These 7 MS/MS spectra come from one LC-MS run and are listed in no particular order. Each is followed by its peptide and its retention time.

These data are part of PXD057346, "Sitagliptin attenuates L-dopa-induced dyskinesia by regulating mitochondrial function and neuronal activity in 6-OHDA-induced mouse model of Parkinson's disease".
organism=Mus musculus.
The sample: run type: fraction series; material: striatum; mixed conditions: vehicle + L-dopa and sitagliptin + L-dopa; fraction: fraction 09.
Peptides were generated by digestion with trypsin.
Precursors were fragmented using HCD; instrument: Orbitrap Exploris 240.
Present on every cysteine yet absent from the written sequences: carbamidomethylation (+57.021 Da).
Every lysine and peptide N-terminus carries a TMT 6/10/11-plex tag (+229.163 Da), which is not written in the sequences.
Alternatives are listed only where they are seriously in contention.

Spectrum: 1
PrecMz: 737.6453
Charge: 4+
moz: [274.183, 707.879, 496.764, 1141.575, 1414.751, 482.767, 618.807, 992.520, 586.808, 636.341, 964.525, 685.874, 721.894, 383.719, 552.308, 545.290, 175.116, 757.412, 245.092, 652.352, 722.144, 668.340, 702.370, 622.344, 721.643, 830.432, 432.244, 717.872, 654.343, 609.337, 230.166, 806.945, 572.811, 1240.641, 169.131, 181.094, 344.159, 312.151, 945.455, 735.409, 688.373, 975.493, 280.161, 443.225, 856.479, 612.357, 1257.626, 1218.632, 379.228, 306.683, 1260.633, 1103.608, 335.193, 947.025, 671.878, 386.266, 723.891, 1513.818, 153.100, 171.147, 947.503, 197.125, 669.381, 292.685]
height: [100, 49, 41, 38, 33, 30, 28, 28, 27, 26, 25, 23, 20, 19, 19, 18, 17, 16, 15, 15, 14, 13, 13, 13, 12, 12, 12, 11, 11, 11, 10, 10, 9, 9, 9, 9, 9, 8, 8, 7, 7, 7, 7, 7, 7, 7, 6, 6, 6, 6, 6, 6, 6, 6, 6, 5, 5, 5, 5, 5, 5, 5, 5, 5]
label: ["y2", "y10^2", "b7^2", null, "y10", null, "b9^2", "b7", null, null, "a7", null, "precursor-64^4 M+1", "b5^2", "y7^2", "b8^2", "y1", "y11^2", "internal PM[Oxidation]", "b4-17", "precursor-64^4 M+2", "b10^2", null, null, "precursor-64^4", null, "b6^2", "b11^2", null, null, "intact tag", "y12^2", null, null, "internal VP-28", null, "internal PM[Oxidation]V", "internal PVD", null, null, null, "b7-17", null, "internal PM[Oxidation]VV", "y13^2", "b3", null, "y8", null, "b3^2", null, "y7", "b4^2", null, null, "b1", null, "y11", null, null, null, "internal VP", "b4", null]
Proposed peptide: RPEGPPEPM[Oxidation]VVVPVDVEKEDVR
Match confidence: very strong, 99%
Alternative assignments: none close
RT: 60.4 min

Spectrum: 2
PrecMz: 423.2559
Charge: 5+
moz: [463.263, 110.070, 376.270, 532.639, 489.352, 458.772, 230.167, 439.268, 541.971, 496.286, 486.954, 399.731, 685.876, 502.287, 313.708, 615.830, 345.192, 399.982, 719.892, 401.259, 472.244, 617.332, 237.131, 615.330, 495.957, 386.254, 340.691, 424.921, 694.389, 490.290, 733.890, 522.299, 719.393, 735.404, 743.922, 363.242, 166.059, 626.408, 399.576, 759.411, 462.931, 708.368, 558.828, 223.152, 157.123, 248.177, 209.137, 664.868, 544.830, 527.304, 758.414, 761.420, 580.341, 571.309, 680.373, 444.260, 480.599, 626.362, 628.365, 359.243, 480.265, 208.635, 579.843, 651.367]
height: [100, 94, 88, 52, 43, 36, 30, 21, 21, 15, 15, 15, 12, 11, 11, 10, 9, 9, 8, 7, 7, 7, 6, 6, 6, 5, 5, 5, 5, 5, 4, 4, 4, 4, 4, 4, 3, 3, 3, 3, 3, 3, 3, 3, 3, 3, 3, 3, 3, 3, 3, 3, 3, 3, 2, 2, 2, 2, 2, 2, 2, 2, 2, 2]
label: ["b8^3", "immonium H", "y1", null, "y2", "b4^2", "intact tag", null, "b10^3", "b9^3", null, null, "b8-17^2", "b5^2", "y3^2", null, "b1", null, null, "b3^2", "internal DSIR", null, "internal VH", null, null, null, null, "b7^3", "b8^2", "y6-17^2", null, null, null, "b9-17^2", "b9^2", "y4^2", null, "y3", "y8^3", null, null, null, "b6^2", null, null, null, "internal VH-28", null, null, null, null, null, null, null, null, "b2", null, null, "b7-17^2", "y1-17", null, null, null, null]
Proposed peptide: DVKDSIRDVHIK
Match confidence: very strong, 99%
Alternative assignments: none close
RT: 47.2 min

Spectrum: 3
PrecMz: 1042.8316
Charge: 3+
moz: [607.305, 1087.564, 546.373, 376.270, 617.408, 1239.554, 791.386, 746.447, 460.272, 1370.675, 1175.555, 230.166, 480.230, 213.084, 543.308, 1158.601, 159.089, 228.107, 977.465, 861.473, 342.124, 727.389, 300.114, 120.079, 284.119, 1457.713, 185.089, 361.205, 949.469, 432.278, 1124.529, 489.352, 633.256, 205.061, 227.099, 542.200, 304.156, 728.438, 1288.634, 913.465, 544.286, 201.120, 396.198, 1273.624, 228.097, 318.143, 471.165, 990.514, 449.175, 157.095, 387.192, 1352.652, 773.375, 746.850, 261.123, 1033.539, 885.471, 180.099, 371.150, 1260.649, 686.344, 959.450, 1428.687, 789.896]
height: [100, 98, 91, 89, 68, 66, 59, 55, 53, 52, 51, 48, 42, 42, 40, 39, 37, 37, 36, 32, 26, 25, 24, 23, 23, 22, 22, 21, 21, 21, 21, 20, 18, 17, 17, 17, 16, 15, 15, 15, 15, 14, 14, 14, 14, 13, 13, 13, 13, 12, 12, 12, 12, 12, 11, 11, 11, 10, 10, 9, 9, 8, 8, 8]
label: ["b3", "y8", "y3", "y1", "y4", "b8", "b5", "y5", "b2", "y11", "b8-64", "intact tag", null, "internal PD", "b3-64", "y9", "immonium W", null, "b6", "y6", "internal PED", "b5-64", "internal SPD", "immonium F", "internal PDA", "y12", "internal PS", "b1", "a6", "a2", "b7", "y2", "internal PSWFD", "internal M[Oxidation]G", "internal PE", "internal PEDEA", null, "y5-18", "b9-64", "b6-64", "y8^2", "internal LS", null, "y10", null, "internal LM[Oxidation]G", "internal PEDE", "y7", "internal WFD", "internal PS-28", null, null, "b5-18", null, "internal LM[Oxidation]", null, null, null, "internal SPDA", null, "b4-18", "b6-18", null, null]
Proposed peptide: MVM[Oxidation]PSWFDLM[Oxidation]GLSPDAPEDEAGIK
Match confidence: very strong, 99%
Alternative assignments: none close
RT: 112.5 min

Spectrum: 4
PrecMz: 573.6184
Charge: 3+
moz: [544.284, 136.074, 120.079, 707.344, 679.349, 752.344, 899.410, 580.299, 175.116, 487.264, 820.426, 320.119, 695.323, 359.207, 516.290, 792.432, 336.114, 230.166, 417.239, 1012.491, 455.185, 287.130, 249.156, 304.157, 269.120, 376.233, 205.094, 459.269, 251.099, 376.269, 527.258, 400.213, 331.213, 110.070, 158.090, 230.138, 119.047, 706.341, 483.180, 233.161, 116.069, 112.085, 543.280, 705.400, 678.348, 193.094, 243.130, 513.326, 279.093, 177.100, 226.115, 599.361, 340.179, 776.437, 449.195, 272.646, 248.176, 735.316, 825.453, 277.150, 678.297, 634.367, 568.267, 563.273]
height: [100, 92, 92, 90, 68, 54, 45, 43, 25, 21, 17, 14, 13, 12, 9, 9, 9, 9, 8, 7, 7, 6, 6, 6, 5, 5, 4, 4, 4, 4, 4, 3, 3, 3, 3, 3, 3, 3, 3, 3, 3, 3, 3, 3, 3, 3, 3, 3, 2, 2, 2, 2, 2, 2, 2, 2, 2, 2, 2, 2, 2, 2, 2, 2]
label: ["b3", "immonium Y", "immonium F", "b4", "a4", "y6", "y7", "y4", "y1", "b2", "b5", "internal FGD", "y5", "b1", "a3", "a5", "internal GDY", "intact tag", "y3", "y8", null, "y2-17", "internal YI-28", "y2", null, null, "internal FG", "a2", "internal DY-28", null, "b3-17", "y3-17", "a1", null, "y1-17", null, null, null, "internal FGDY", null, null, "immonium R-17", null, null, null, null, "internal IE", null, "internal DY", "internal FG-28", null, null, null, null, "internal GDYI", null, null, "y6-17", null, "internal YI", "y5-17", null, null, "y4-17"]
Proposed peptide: EQGYIFGDYIER
Match confidence: very strong, 99%
Alternative assignments: none close
RT: 73.7 min

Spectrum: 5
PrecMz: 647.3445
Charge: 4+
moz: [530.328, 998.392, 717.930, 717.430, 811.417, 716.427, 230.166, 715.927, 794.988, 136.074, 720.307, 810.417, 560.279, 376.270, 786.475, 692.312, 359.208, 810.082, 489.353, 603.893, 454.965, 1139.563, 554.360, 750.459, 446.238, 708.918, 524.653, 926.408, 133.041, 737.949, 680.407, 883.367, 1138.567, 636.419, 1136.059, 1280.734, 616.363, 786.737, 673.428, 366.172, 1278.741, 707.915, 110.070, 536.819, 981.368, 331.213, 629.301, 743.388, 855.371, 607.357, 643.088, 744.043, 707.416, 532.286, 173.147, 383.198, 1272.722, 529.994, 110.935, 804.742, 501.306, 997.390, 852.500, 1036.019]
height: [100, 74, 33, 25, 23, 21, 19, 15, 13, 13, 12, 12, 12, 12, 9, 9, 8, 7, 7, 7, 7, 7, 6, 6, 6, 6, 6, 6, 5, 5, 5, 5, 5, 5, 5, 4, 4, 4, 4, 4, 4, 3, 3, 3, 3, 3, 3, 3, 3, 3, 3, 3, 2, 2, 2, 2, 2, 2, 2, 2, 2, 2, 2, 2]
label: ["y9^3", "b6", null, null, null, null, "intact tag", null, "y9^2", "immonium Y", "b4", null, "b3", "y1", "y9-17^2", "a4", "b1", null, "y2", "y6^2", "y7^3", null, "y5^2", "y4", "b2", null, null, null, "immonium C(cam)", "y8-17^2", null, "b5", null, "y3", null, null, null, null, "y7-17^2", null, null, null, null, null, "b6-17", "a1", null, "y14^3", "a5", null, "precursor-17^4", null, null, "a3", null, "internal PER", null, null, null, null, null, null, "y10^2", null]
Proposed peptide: ESNCYDPERVKNFLK
Match confidence: very strong, 99%
Alternative assignments: none close
RT: 59.9 min

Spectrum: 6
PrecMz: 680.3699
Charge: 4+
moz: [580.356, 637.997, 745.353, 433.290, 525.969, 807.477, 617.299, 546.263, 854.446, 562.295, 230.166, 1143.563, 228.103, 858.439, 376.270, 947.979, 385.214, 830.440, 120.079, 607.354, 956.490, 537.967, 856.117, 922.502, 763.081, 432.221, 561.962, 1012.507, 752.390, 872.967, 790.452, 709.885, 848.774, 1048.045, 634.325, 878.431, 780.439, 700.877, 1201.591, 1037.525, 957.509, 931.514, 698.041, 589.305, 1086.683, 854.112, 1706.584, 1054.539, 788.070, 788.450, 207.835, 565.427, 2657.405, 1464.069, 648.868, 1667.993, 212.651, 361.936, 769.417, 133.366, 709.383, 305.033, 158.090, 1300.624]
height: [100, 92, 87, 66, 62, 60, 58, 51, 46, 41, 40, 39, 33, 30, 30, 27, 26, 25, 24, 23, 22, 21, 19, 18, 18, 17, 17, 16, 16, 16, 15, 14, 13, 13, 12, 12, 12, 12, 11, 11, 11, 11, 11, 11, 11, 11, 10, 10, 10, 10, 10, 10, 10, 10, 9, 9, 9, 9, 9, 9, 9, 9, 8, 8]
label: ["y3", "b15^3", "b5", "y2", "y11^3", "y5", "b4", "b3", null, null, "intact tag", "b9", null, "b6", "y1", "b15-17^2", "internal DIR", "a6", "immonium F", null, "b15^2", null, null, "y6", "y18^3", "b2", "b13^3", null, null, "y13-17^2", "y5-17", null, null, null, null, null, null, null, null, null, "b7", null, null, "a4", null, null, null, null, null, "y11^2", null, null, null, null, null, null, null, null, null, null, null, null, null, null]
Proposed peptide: SDNAQIVADIRRDIDQVFGK
Match confidence: very strong, 99%
Alternative assignments: none close
RT: 103.7 min

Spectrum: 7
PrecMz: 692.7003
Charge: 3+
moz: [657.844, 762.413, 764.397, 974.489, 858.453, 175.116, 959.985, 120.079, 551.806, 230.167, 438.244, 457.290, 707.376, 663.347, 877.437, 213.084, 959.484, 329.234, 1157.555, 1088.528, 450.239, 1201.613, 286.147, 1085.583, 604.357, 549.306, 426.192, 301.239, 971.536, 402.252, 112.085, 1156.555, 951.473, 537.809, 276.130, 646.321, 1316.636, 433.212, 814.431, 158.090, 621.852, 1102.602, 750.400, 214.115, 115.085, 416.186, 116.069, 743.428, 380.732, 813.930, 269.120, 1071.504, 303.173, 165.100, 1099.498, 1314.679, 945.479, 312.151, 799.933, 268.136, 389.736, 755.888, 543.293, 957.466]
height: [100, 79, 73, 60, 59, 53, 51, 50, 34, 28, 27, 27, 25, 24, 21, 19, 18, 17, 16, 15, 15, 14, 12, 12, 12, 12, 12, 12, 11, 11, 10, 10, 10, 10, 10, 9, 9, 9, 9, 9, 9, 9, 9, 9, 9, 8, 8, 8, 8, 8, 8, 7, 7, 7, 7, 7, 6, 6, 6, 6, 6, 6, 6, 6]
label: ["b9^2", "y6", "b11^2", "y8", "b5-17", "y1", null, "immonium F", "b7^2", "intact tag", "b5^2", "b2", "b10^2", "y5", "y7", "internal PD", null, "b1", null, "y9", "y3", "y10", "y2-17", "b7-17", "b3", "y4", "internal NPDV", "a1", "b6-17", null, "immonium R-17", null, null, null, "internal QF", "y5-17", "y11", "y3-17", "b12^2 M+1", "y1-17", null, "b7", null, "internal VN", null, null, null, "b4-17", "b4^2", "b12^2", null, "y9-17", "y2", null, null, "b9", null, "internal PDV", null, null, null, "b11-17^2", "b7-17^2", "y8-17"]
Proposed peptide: VQFRDLNPDVNVFQR
Match confidence: very strong, 99%
Alternative assignments: none close
RT: 71.9 min